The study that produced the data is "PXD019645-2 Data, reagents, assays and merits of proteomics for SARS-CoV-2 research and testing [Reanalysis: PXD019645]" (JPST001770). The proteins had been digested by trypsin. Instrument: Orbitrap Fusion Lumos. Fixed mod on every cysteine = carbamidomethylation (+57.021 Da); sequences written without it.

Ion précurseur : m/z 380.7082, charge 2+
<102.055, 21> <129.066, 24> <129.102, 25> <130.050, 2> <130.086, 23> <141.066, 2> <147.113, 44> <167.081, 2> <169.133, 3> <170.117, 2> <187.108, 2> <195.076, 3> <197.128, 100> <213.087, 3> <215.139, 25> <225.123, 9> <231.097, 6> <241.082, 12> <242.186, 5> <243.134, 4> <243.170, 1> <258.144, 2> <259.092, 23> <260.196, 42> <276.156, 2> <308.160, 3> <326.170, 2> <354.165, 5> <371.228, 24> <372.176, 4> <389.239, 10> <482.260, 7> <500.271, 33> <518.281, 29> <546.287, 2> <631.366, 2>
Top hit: EEIIGSL (confidence 50%) / EELLGSL (confidence 50%)
The sequence fits with Ile and with Leu.
Explained peaks for the leading candidate: y3 = 276.156, y4 = 389.239, y6 = 631.366, b2 = 259.092, b3 = 372.176, y3-H2O = 258.144, y4-H2O = 371.228, b2-H2O = 241.082, b3-H2O = 354.165, a1 = 102.055, a2 = 231.097